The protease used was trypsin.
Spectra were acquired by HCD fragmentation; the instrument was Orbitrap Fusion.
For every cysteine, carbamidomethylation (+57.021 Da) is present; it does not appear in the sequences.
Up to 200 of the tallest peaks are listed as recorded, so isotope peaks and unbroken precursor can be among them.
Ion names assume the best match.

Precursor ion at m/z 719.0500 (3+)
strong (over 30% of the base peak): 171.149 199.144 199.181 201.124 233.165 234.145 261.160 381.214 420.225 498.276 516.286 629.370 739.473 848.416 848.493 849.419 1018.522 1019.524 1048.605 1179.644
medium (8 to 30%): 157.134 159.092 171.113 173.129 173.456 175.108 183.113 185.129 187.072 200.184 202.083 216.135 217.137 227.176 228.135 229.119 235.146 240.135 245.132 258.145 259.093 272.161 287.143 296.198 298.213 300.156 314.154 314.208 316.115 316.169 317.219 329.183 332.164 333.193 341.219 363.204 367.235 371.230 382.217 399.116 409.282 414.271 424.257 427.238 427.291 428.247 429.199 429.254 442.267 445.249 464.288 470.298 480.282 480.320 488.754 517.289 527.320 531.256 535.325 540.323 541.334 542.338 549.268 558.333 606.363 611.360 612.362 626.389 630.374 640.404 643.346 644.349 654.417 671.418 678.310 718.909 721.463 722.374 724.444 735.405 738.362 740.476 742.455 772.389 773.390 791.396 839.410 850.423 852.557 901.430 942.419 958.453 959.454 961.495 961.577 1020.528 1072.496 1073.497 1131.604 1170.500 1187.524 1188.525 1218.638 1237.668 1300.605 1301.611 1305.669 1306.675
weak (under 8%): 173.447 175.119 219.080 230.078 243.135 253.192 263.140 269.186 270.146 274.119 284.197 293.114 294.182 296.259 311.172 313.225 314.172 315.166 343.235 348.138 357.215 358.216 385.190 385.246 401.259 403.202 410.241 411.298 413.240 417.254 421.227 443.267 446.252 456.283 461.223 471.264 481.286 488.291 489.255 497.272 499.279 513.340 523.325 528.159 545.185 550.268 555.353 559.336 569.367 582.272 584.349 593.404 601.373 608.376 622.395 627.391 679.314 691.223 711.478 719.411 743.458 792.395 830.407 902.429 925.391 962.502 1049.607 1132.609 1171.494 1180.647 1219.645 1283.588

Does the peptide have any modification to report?
Negative.

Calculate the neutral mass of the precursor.
Computed: 2154.128 Da. Method: (m/z − 1.00728) × 3.

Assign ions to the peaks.
199.181 is a2, 200.184 is a2 13C, 216.135 is y2-H2O, 227.176 is b2, 234.145 is y2, 235.146 is y2 13C, 296.198 is b3-H2O, 314.154 is SLM-H2O internal, 314.208 is b3, 316.115 is GEE internal, 316.169 is MLA internal, 332.164 is SLM internal, 358.216 is LML internal, 363.204 is y3-H2O, 381.214 is y3, 382.217 is y3 13C, 409.282 is b4-H2O, 411.298 is LAIL internal, 413.240 is AILD internal, 427.291 is b4, 429.254 is LMLA internal, 445.249 is ISLM internal, 446.252 is ISLM internal 13C, 480.282 is y4, 481.286 is y4 13C, 540.323 is b5-H2O, 558.333 is b5, 559.336 is b5 13C, 643.346 is y5, 644.349 is y5 13C, 671.418 is b6, 724.444 is b7-H2O, 742.455 is b7, 743.458 is b7 13C, 772.389 is y6, 773.390 is y6 13C, 901.430 is y7, 902.429 is y7 13C, 958.453 is y8, 959.454 is y8 13C, 1072.496 is y9, 1073.497 is y9 13C, 1170.500 is y10-NH3, 1171.494 is y10-NH3 13C, 1187.524 is y10, 1188.525 is y10 13C, 1283.588 is y11-NH3, 1300.605 is y11, 1301.611 is y11 13C

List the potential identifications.
1. IISLMLAILDNGEEYVFSK (confident)
Apparently also in the isolation window: VVVTGLGLISSLGIGLEESWK (3+, m/z 719.74): 199.144 is b2, 298.213 is b3, 333.193 is y2, 420.225 is y3, 456.283 is b5, 549.268 is y4, 569.367 is b6, 626.389 is b7, 678.310 is y5, 739.473 is b8, 791.396 is y6, 848.416 is y7, 852.557 is b9, 961.495 is y8, 1018.522 is y9, 1131.604 is y10, 1218.638 is y11, 1305.669 is y12